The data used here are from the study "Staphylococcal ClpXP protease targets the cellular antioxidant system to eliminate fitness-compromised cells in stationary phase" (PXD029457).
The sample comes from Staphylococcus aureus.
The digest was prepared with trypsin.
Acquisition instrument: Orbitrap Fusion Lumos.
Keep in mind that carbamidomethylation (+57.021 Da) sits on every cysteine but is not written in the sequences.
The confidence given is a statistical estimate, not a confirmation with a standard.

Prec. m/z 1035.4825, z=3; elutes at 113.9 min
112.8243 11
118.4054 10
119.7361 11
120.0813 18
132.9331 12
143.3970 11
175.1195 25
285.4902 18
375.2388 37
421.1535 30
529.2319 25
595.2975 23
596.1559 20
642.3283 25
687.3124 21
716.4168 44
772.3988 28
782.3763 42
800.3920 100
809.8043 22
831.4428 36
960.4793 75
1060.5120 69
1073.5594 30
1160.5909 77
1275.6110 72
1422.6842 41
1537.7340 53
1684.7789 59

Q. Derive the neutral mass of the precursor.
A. Using (m/z − 1.00728) × 3, the mass is 3103.426 Da.

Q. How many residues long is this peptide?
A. Residue count: 26.

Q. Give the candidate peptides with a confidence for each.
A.
* RQDEIGTPYCVTFDFDSLEDNQVTVR, probability 99%

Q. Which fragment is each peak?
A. 120.0813 is immonium F, 175.1195 is y1, 375.2388 is y3, 421.1535 is internal PYC, 529.2319 is b4, 642.3283 is b5, 716.4168 is y6, 772.3988 is a7, 782.3763 is b7-H2O, 800.3920 is b7, 831.4428 is y7, 960.4793 is y8, 1060.5120 is b9, 1073.5594 is y9, 1160.5909 is y10, 1275.6110 is y11, 1422.6842 is y12, 1537.7340 is y13, 1684.7789 is y14